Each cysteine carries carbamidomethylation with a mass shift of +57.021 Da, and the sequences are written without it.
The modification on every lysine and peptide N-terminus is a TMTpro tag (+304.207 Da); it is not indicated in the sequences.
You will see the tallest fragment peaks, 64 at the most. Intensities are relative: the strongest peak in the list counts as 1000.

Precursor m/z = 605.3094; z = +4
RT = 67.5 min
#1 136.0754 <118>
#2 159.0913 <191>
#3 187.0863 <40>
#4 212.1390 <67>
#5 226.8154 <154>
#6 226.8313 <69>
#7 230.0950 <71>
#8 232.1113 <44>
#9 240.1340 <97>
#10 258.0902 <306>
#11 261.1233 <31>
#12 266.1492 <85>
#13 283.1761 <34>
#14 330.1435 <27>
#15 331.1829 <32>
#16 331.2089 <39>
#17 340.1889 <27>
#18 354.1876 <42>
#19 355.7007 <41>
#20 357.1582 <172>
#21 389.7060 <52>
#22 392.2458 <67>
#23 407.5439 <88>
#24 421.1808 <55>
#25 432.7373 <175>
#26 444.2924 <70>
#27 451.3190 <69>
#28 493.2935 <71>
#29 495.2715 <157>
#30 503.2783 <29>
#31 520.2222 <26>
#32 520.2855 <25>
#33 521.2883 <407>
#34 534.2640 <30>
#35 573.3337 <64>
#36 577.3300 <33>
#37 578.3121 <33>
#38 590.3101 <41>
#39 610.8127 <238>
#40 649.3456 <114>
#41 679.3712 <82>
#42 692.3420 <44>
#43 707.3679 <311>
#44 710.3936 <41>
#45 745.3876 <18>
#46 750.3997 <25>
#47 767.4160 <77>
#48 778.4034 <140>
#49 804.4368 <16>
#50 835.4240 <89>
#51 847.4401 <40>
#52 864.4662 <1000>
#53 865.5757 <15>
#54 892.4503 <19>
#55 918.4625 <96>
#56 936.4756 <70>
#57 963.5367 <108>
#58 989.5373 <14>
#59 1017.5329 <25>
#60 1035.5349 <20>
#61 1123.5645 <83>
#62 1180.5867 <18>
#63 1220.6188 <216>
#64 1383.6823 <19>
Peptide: SEWAGTVYPCVPGHEIVGR [0.99]
Precursor error: -1.6 ppm | Explained intensity: 78% | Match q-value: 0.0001 | Observed mass: 2417.208 Da
Fragment assignments:
immonium Y: 136.0754
immonium W: 159.0913
internal-PC-CO: 230.0950
internal-PC: 258.0902
internal-YP: 261.1233
y3: 331.2089
y6++: 355.7007
internal-PCV: 357.1582
b1: 392.2458
y11+++: 407.5439
internal-PGHE: 421.1808
y8++: 432.7373
y4: 444.2924
a2: 493.2935
b2-H2O: 503.2783
internal-VYPC: 520.2222
b2: 521.2883
internal-PGHEI: 534.2640
y5: 573.3337
y11++: 610.8127
a3: 679.3712
y12++: 692.3420
b3: 707.3679
y6: 710.3936
y7: 767.4160
b4: 778.4034
b5: 835.4240
y8-NH3: 847.4401
y8: 864.4662
b6-H2O: 918.4625
b6: 936.4756
y9: 963.5367
b7-H2O: 1017.5329
b7: 1035.5349
y10: 1123.5645
b8-H2O: 1180.5867
y11: 1220.6188
y12: 1383.6823

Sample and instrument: Cleaved with trypsin. Instrument used: Orbitrap Fusion Lumos.